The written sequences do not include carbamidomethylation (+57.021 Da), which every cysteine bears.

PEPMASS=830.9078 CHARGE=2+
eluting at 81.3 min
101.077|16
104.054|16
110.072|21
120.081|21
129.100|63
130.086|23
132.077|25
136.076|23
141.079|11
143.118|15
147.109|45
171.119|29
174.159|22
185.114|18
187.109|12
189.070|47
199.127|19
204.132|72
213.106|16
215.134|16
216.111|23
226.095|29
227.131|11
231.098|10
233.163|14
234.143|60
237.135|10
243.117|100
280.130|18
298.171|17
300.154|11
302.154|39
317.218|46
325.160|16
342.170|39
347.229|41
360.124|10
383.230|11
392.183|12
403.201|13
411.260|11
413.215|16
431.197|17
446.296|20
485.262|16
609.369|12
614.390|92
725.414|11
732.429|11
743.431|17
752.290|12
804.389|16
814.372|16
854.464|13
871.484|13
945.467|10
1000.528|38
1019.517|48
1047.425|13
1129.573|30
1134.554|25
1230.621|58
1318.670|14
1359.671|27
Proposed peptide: MGLETEEQEPSIIGK (prob. 99%)
Modifications: none
Elemental formula: C70H117N17O27S
Precursor mass error: -0.9 ppm
Share of listed intensity explained: 38%
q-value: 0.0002
Species: Homo sapiens
Observed mass: 1659.801 Da
Peaks accounted for:
  104.054 immonium M
  130.086 y1-17
  187.109 y2-17
  189.070 b2
  204.132 y2
  300.154 int GLE
  302.154 b3
  317.218 y3
  403.201 a4
  411.260 int PSII
  431.197 b4
  614.390 y6
  725.414 y7-18
  743.431 y7
  854.464 y8-17
  871.484 y8
  1000.528 y9
  1047.425 b9
  1129.573 y10
  1230.621 y11
  1359.671 y12

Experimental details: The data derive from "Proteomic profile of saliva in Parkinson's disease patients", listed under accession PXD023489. The material is from Homo sapiens. Conditions of this sample: material: saliva. Peptides were produced with trypsin as the protease. Run on Q Exactive.